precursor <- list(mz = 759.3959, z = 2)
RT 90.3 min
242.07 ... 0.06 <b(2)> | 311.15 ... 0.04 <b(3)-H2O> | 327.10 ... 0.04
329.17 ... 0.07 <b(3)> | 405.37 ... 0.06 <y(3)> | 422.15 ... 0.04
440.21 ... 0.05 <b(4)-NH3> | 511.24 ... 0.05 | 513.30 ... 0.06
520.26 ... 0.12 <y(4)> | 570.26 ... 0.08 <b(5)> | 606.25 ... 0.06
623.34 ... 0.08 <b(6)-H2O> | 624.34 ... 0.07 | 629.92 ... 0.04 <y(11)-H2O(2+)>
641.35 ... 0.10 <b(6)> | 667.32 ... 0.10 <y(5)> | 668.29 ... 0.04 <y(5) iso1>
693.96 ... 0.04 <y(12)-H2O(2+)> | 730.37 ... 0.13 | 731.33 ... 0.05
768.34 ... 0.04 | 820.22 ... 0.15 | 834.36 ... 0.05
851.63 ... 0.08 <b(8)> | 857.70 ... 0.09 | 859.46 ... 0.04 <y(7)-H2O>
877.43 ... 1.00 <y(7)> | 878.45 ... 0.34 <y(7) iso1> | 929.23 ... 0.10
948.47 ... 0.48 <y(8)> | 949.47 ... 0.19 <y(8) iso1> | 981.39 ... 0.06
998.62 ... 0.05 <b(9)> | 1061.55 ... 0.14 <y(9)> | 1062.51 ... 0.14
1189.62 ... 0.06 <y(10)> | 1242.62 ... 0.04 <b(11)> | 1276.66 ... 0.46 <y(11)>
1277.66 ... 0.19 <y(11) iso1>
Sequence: LQSQLAPLFDEKE (very strong)
Chemical formula: C68H108N16O23 | Calculated mass: 1516.7773 Da | Explained intensity: 78% | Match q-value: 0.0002 | Species: Schizosaccharomyces pombe | Measured neutral mass: 1516.777 Da | Residues the ladder does not order: L1-Q2, P7-L8, K12-E13

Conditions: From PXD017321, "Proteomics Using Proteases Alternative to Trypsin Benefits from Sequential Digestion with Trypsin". Sample source (organism): Schizosaccharomyces pombe OY26. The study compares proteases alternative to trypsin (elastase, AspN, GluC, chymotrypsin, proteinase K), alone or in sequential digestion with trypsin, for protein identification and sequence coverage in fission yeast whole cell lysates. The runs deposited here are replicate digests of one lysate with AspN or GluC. The protein sample was treated with Glu-C for digestion. Which instrument and fragmentation? LTQ Orbitrap Elite and CID. Fragment m/z values are accurate only to about 0.5.